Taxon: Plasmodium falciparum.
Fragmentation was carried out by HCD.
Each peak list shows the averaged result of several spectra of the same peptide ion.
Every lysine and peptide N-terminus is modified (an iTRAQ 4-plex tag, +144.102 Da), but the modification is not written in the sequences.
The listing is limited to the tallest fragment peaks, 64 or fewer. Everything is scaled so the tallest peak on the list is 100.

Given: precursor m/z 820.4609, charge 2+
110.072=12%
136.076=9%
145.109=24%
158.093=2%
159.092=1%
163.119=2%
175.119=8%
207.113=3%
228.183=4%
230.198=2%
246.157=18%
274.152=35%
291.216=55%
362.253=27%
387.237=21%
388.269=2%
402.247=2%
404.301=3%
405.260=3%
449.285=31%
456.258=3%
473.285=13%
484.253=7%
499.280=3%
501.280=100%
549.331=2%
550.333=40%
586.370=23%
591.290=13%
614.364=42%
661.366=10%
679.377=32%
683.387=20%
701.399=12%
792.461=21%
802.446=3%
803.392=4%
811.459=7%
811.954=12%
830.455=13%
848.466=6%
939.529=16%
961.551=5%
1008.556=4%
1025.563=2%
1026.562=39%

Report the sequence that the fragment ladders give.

Precursor record: m/z 820.4609 | charge 2+ | neutral mass 1638.907 Da.

We read the y series from the C-terminus, starting from water plus a proton (19.018):
y1 291.216: +272.198 = K(+144.10)
y2 362.253: +71.037 = A
y3 449.285: +87.032 = S
y4 550.333: +101.048 = T
y5 679.377: +129.044 = E
y6 792.461: +113.084 = L/I
y7 939.529: +147.068 = F
y8 1026.562: +87.033 = S
Taking the last y ion from MH+ leaves 613.35 = an open gap

Stepping through the b ions from the N-terminus, beginning from a proton (1.007):
b1 274.152: +273.145 = E with the terminal +144.10
b2 387.237: +113.085 = L/I
b3 501.280: +114.043 = N
b4 614.364: +113.084 = L/I
b5 701.399: +87.035 = S
b6 848.466: +147.067 = F
b7 961.551: +113.085 = L/I

Matched peptide: ELNISFIETSAK. Calculated mass: 1638.907 Da. Telling L from I takes more than these masses.

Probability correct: 99%
Matched peaks: 145.11: cleaved tag | 246.16: a_1 | 274.15: b_1 | 291.22: y_1 | 362.25: y_2 | 387.24: b_2 | 449.29: y_3 | 473.29: a_3 | 484.25: b_3-NH3 | 501.28: b_3 | 550.33: y_4 | 586.37: a_4 | 614.36: b_4 | 661.37: y_5-H2O | 679.38: y_5 | 683.39: b_5-H2O | 701.40: b_5 | 792.46: y_6 | 811.46: precursor-H2O++ | 811.95: precursor-NH3++ | 830.46: b_6-H2O | 848.47: b_6 | 939.53: y_7 | 961.55: b_7 | 1008.56: y_8-H2O | 1026.56: y_8